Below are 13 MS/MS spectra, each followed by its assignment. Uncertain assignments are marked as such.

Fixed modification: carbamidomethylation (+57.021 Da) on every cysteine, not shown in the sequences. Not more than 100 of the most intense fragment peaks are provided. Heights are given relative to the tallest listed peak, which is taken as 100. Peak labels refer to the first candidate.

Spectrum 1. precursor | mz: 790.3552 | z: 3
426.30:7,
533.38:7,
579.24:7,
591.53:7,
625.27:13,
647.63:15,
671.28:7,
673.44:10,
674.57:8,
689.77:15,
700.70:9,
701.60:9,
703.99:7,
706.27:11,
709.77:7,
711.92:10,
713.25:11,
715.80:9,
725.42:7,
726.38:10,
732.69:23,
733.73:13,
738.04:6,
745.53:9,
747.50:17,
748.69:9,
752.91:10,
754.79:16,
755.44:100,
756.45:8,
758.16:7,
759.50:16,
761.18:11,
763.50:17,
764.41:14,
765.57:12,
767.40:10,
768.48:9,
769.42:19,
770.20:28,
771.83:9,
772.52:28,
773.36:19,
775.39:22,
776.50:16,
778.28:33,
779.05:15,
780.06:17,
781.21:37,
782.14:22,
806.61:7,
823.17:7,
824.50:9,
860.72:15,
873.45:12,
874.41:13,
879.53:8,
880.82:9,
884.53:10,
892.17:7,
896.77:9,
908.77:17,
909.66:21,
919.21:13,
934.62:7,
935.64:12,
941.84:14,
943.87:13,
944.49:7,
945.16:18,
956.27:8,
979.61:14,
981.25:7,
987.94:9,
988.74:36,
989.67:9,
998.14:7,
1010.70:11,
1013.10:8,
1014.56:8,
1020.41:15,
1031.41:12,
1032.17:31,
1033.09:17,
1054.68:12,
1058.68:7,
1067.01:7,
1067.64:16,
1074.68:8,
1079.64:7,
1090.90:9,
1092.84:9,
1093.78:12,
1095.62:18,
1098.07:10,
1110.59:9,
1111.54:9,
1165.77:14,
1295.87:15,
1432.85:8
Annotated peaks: none
Candidate: unidentified
Observed mass: 2368.044 Da

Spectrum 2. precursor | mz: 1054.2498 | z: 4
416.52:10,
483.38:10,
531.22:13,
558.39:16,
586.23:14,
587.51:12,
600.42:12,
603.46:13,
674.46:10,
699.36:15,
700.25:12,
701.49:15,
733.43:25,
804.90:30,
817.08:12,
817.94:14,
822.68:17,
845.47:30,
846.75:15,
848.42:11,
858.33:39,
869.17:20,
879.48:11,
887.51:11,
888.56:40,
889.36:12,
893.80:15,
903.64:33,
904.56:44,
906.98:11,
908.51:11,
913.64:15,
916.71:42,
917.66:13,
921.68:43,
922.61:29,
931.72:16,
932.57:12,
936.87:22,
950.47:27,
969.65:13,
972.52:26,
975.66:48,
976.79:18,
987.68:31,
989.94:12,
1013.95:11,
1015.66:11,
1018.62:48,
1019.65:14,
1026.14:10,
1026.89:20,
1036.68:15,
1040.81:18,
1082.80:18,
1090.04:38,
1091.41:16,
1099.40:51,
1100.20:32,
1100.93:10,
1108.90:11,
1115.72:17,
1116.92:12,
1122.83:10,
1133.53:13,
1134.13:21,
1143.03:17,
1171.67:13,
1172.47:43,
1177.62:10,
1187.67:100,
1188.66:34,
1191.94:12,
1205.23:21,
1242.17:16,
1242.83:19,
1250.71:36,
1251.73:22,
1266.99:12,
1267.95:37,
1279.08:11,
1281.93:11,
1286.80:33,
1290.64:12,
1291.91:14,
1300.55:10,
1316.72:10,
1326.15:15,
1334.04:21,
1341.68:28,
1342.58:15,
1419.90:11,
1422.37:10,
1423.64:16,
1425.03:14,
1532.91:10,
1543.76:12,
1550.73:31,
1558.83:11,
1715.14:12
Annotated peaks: none
Candidate: none found
Observed mass: 4212.970 Da

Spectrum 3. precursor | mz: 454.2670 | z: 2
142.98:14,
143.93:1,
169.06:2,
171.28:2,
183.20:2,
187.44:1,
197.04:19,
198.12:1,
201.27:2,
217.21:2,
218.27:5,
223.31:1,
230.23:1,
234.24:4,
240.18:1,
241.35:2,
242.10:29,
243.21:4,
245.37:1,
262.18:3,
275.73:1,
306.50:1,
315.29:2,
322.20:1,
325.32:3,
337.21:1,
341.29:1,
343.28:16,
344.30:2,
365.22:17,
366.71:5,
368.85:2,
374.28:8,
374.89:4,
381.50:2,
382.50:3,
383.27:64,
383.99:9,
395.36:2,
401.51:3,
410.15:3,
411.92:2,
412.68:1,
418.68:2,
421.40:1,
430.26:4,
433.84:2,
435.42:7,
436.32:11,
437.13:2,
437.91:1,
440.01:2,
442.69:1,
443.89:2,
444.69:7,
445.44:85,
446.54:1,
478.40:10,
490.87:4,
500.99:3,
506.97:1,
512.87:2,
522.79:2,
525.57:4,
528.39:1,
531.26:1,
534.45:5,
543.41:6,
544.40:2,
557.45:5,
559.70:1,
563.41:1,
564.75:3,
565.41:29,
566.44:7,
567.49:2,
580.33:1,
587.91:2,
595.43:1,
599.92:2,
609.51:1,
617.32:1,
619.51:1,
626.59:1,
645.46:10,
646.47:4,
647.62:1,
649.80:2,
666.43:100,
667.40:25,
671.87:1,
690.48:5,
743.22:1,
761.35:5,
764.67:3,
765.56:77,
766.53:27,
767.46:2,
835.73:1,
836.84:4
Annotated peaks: 218.27 is y2+ +AK; 315.29 is y3+ +P; 690.48 is b6+; 761.35 is b7+ +A; 478.40 is b4-H2O+; 142.98 is a1+; 242.10 is a2+; 565.41 is a5+; 445.44 is parent-H2O++
Candidate: [+42.0106]-KVEPPPAK
Match probability: 0.45
Close rivals: none
Observed mass: 906.519 Da

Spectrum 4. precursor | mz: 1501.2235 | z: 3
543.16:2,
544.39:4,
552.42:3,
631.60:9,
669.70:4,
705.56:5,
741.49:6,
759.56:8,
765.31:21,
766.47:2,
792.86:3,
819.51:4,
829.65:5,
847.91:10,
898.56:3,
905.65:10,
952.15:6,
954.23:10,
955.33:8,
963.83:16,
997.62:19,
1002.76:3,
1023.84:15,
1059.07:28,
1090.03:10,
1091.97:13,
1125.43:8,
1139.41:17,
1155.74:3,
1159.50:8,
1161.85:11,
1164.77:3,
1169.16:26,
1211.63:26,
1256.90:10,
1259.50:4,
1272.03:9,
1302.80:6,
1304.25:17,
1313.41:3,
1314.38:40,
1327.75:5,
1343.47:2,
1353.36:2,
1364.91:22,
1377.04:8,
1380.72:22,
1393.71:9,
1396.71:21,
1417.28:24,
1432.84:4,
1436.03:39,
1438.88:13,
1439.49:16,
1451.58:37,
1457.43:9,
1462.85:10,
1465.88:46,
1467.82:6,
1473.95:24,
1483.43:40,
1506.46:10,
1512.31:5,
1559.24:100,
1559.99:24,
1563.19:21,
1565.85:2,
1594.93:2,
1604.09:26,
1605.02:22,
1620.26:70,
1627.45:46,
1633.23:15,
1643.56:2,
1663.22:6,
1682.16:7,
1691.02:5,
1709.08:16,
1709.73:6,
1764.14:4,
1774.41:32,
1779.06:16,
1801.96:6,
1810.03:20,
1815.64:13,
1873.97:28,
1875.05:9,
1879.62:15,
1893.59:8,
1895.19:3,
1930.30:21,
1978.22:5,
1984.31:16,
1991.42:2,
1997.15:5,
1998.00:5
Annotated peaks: none
Candidate: no reliable match
Observed mass: 4500.649 Da

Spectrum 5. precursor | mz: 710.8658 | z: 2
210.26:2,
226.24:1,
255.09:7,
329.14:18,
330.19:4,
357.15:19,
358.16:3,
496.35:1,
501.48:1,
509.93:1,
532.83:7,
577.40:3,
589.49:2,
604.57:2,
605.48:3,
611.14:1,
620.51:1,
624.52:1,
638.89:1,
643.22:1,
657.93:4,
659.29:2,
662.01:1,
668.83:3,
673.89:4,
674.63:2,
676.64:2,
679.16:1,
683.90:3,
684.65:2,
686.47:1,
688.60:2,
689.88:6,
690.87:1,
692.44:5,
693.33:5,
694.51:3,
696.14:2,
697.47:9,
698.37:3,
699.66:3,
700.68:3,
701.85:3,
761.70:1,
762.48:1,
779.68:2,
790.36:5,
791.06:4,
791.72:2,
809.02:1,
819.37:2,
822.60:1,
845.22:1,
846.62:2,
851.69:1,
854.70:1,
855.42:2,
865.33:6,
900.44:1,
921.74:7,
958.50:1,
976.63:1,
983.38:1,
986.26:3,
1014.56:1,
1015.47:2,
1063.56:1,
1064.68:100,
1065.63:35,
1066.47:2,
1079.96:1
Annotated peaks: none
Candidate: unassigned
Observed mass: 1419.717 Da

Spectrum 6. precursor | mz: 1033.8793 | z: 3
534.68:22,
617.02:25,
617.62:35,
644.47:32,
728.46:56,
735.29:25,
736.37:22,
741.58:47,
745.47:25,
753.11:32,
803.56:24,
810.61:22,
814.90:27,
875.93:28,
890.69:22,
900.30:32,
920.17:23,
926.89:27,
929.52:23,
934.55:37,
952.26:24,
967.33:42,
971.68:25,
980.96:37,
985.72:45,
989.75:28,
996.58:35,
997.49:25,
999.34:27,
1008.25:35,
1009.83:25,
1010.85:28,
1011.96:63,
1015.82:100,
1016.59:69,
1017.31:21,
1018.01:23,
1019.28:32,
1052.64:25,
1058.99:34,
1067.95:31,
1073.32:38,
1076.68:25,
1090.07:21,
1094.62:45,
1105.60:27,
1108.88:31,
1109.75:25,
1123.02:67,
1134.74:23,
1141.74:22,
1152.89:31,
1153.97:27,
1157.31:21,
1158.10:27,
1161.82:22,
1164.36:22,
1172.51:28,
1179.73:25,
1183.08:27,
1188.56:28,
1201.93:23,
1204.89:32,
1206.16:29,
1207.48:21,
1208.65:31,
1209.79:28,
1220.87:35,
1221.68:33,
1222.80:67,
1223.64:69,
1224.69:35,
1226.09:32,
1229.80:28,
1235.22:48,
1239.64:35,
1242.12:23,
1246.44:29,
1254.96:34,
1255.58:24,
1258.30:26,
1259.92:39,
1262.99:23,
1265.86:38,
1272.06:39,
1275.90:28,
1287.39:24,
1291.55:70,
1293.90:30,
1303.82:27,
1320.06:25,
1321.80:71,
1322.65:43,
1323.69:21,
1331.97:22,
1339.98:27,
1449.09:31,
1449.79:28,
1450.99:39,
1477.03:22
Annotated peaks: none
Candidate: unidentified
Observed mass: 3098.616 Da

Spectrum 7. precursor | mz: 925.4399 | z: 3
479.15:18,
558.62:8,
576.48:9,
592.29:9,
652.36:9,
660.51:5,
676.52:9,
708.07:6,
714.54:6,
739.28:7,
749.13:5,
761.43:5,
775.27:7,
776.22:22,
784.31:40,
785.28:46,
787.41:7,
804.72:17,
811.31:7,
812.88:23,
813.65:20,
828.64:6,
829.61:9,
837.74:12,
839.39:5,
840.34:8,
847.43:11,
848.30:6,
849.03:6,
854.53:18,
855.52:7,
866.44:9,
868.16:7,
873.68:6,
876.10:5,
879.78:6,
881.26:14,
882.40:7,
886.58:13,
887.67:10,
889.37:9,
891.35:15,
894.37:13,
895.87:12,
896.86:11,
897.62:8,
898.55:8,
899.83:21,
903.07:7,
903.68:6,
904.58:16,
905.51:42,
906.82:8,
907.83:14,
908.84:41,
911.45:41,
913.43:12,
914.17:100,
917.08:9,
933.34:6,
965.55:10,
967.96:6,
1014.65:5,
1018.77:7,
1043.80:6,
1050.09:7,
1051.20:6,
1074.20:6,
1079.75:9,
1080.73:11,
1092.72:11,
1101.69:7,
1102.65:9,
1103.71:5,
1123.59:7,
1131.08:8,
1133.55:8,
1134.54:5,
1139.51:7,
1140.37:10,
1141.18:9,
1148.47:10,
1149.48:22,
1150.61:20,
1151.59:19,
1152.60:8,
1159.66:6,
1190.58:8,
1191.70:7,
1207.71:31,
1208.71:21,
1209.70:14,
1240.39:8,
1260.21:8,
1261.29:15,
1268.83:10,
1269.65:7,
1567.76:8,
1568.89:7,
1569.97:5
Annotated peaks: none
Candidate: none found
Observed mass: 2773.298 Da

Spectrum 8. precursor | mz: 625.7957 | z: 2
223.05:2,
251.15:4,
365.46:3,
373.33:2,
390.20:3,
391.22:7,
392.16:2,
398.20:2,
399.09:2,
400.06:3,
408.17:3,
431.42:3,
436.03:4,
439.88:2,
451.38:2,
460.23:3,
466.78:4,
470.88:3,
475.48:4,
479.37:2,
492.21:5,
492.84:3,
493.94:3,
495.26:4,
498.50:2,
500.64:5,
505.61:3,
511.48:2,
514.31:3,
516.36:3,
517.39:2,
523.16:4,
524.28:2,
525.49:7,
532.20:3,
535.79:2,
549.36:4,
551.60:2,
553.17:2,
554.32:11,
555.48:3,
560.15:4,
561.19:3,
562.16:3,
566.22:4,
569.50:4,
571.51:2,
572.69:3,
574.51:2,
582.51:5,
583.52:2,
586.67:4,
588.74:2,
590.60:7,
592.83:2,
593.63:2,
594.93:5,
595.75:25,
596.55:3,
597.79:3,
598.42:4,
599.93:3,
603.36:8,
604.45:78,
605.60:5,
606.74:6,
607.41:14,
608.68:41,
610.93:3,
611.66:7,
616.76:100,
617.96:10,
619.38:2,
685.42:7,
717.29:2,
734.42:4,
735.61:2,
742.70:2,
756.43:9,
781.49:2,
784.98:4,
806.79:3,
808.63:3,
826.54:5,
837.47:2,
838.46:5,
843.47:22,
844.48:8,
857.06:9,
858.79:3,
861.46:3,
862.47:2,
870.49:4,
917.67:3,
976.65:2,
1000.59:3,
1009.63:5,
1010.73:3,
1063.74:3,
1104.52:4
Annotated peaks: 390.20 is y2+ +Y[+79.9663]K; 604.45 is b5+; 861.46 is b7+ +EK; 1104.52 is b8+ +Y[+79.9663]; 843.47 is b7-H2O+; 616.76 is parent-H2O++; 605.60 is b5+ 13C; 862.47 is b7+ 13C
Candidate: [+42.0106]-AKNFTEKY[+79.9663]K
Match probability: 0.20
Close rivals: [+42.0106]-AKNFT[+79.9663]EKYK - 0.10
Too few site-determining ions to place the modification firmly.
Observed mass: 1249.577 Da

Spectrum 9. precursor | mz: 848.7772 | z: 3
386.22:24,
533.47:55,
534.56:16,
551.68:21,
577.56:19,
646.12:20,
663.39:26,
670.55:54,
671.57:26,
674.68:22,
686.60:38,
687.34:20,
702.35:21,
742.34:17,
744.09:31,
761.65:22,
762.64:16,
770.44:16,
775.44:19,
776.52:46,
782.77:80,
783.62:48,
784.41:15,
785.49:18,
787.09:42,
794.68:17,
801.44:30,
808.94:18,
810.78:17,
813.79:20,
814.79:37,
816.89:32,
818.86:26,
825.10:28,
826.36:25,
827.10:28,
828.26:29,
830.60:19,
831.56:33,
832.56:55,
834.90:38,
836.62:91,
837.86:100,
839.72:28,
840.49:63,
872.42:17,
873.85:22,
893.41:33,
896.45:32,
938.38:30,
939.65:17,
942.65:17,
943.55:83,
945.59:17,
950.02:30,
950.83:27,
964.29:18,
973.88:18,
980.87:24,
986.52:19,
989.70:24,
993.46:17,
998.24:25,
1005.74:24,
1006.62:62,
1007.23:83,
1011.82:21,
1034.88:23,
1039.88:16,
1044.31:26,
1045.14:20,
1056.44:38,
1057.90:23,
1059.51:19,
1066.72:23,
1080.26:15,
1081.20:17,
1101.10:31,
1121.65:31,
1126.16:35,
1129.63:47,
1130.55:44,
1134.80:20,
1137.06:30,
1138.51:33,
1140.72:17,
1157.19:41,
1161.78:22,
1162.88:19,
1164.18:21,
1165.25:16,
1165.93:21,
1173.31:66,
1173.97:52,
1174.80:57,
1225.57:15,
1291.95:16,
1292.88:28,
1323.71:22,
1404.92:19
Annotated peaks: 386.22 is y3+ +NPR; 670.55 is y5+ +HF; 943.55 is y7+ +CL; 686.60 is y11++; 744.09 is y12++ +D; 836.62 is y14++ +GK; 893.41 is y15++ +L; 950.02 is y16++ +N; 1129.63 is y19++ +FVL; 1173.31 is y20++ +S; 782.77 is y20+++; 873.85 is b8+; 801.44 is b15++; 938.38 is b17++ +CL; 1080.26 is b19++ +HF; 533.47 is y4+ or b5+; 1006.62 is y17++ or b18++; 1056.44 is y18++ or y8+; 671.57 is y5+ 13C
Candidate: AKSFVLNLGKDSNNLCLHFNPR
Match probability: 0.99
Close rivals: none
Modified residues: only the fixed ones
Calculated mass: 2543.3067 Da
Cleavages seen: 10 of 21
Observed mass: 2543.310 Da

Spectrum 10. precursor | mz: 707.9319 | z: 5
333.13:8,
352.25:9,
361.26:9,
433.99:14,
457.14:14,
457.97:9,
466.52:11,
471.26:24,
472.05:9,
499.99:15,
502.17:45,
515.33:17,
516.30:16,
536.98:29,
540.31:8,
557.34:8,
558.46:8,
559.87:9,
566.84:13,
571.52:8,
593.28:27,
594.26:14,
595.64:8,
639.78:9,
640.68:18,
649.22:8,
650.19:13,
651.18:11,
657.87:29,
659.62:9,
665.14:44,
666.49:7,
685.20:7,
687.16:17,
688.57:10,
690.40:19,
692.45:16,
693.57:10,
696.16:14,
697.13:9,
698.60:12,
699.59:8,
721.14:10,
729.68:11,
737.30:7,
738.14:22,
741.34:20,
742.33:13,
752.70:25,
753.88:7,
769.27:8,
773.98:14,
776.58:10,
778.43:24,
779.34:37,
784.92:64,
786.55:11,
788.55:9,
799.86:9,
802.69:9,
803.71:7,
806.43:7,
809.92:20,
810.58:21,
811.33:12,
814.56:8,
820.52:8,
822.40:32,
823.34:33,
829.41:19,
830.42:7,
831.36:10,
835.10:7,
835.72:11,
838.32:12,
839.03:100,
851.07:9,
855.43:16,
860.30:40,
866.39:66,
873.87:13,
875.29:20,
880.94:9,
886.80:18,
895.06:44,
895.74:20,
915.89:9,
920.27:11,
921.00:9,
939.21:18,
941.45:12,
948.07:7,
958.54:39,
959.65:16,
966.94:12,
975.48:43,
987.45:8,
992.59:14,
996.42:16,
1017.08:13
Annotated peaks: none
Candidate: no peptide assigned
Observed mass: 3534.623 Da

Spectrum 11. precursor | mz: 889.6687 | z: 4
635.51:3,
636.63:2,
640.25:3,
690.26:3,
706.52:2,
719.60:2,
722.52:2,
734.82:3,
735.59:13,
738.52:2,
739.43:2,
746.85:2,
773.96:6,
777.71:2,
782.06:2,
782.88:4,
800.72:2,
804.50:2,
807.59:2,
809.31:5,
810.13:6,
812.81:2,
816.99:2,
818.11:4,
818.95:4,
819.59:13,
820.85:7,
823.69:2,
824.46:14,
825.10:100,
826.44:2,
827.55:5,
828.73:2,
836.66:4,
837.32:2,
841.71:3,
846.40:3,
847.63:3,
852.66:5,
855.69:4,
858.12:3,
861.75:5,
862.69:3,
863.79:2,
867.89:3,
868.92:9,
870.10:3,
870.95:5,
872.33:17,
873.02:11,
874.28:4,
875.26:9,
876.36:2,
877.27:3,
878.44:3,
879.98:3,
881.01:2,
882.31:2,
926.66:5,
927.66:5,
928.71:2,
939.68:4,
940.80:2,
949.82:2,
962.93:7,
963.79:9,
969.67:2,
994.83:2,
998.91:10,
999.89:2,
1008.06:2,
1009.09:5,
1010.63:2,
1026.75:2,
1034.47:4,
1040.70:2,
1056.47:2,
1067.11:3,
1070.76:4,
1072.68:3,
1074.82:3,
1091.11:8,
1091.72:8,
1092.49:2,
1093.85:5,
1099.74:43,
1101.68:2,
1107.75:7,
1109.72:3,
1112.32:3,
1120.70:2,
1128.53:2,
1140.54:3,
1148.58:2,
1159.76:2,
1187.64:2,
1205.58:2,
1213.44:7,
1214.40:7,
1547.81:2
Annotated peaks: none
Candidate: unidentified
Observed mass: 3554.646 Da

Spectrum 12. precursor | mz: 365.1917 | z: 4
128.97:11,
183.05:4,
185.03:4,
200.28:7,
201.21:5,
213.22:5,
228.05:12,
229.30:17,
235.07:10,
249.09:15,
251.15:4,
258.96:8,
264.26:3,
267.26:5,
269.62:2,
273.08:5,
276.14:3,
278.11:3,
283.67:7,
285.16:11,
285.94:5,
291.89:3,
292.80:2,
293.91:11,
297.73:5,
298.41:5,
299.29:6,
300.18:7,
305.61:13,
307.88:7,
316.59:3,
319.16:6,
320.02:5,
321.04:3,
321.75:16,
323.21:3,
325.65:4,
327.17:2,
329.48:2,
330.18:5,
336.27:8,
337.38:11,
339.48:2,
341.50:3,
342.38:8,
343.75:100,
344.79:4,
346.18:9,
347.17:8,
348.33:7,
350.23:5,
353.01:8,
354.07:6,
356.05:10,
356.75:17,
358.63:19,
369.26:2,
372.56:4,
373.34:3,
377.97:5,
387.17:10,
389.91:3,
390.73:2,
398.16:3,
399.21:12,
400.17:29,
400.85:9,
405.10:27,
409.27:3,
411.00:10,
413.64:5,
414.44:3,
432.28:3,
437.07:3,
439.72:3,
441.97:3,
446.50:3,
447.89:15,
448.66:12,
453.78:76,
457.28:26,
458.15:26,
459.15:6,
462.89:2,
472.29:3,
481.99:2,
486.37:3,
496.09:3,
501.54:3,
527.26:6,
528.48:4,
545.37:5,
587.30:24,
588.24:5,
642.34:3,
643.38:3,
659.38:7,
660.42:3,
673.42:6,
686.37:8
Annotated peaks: none
Candidate: none found
Observed mass: 1456.738 Da

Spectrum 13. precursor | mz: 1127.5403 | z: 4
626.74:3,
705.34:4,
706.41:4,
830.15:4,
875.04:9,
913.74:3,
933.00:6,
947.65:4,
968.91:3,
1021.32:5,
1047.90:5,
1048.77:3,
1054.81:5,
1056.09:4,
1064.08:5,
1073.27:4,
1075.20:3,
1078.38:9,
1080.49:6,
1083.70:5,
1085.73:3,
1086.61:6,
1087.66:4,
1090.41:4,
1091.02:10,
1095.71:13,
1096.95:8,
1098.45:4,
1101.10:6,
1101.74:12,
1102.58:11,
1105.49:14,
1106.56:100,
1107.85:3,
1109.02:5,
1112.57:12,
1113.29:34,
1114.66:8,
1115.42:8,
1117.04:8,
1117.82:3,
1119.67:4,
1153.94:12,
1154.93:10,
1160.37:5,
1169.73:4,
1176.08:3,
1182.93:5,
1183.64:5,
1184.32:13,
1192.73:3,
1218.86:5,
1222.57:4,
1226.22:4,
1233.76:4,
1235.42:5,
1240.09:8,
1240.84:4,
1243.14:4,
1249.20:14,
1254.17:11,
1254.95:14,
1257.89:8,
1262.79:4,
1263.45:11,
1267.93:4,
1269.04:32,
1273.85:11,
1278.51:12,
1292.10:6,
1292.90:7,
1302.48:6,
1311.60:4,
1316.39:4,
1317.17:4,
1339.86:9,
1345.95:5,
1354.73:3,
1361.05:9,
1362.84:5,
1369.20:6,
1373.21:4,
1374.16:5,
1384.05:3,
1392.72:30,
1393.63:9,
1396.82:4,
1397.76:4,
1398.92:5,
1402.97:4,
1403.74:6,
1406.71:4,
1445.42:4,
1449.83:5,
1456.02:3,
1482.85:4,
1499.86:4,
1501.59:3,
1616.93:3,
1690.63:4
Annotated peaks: none
Candidate: none found
Observed mass: 4506.132 Da

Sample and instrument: Source species: Mus musculus. Mass spectrometer used: LTQ Orbitrap Elite. Expect fragment mass errors of up to 0.5 m/z.